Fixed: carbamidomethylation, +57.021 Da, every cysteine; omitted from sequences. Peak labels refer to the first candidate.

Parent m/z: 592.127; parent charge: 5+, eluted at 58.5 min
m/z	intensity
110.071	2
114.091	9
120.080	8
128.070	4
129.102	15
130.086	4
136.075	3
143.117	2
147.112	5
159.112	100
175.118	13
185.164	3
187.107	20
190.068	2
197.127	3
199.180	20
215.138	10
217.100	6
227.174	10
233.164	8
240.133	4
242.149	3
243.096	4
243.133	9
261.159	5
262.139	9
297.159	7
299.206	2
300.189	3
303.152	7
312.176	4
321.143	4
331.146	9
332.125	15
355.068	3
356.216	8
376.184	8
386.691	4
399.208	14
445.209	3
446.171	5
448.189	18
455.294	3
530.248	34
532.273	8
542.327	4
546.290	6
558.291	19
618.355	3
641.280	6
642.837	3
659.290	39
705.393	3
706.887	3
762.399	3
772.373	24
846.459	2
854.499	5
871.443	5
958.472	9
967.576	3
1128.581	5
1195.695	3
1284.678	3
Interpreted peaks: 175.118 [y1 +R], 312.176 [y2 +H], 399.208 [y3 +S], 530.248 [y4 +M], 659.290 [y5 +E], 772.373 [y6 +L], 386.691 [y6++], 871.443 [y7 +V], 958.472 [y8 +S], 1128.581 [y10 +GI], 1284.678 [y12 +GV], 642.837 [y12++], 706.887 [y13++ +K], 187.107 [b2 +SV], 300.189 [b3 +L], 641.280 [y5-H2O], 321.143 [y5-H2O++], 159.112 [a2], 199.180 [internal LL-CO], 215.138 [internal LE-CO], 227.174 [internal LL], 242.149 [internal IQ], 243.133 [internal LE], 356.216 [internal LLE], 110.071 [immonium H], 136.075 [immonium Y]
Rank 1: SVLLEIQKELLDYKGVGISVLEMSHR - 99%
Calculated monoisotopic mass: 2955.6103 Da; Explained intensity: 61%; From protein: Phosphoserine aminotransferase (PSAT1, Q9Y617); Taxon: Homo sapiens; Measured neutral mass: 2955.599 Da

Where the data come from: The sample was prepared from Homo sapiens. Fragmentation mode: HCD.